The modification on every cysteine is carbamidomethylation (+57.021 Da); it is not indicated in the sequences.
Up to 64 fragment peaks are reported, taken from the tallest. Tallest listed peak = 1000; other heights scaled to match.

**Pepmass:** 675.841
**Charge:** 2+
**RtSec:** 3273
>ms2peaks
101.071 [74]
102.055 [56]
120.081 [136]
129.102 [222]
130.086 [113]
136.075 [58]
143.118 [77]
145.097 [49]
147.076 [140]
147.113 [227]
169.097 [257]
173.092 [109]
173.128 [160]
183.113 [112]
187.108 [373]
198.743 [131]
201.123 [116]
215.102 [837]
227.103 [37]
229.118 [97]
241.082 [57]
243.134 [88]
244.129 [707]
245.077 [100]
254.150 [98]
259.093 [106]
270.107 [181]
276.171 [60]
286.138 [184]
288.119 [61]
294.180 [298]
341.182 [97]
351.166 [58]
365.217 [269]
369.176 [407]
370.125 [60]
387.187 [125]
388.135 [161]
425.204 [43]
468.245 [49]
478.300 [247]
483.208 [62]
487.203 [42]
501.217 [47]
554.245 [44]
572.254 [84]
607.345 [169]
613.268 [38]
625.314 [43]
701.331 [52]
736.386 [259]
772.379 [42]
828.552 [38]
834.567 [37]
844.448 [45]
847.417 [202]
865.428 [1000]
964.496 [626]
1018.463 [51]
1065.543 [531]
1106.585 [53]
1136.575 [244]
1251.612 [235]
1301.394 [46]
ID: VDATVEEELAFK (confident)
Mods: none | Monoisotopic mass: 1349.6715 Da | Intensity explained: 77% | Backbone bonds with an ion: 11 of 11 | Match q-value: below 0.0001 | From protein: Protein disulfide-isomerase (G4LYC3) | Position in protein: 81-92
Fragment assignments:
102.055 Imm-E
120.081 Imm-F
129.102 y1-H2O
130.086 y1-NH3
145.097 internal AT-CO
147.113 y1
173.092 internal AT
173.128 internal TV-CO
183.113 internal TV-H2O
187.108 a2
201.123 internal TV
215.102 b2
229.118 internal VE
241.082 internal EE-H2O
243.134 internal EL
259.093 internal EE
270.107 internal DAT-H2O
276.171 y2-H2O
286.138 b3
288.119 internal DAT
294.180 y2
365.217 y3
369.176 b4-H2O
370.125 internal EEE-H2O
387.187 b4
388.135 internal EEE
468.245 b5-H2O
478.300 y4
487.203 internal VEEE
501.217 internal EEEL
607.345 y5
736.386 y6
847.417 y7-H2O
865.428 y7
964.496 y8
1065.543 y9
1136.575 y10
1251.612 y11

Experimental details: Species sampled: Schistosoma mansoni. Recorded for this sample: material: esophageal fragment of adult worm; time: adult, 45 days after mouse infection. Enzymatic digestion was performed using trypsin. The measurements were made on Q Exactive HF.